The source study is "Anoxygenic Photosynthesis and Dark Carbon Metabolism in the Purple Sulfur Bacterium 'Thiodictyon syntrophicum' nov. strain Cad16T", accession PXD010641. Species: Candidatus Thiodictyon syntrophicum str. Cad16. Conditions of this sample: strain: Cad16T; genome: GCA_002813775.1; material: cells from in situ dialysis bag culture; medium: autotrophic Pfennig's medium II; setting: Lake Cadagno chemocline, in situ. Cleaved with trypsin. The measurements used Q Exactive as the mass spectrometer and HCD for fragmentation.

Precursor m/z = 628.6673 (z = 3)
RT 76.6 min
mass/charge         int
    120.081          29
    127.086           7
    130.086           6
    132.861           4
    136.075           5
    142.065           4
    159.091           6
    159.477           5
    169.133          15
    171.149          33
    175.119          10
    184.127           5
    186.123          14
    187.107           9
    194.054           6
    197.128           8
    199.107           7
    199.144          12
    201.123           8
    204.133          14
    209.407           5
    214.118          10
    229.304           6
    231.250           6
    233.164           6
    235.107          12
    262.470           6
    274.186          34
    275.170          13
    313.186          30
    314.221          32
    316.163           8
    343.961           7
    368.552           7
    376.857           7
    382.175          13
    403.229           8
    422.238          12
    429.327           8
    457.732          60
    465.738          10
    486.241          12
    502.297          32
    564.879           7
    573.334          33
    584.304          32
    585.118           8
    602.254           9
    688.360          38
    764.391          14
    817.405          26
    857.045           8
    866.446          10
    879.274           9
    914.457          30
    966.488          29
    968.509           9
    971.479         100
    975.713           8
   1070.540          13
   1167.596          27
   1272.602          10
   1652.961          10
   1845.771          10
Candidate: VVNVASFPVGPEDAVEVR [secure]
Elemental formula: C84H134N22O27
Calculated monoisotopic mass: 1882.9789 Da
Explained intensity: 62%
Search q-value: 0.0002
Source protein: Small ribosomal subunit protein uS4 (rpsD, A0A2K8UDT6)
Species: Candidatus Thiodictyon
Observed mass: 1882.980 Da
Residues whose order the peaks leave open: V4-F7
What each peak is:
y9: 971.479
y8 2+: 457.732
y6: 688.360
y2: 274.186
a2: 171.149
y5: 573.334
y11 2+: 584.304
y4: 502.297
y8: 914.457
b3: 313.186
immonium F: 120.081
y11: 1167.596
y7: 817.405
internal-PV-CO: 169.133
internal-VN-CO: 186.123
y10: 1070.540
b2: 199.144
internal-SF: 235.107
y9 2+: 486.241
internal-VN: 214.118
y1: 175.119
y3: 403.229
internal-PV: 197.128
Another precursor seems to contribute: QGTEWVDVTTDQVFAGK, 3+, precursor 627.64. Ions: y2 204.133, y3 275.170, y4 422.238, b5 602.254, y7 764.391, y9 966.488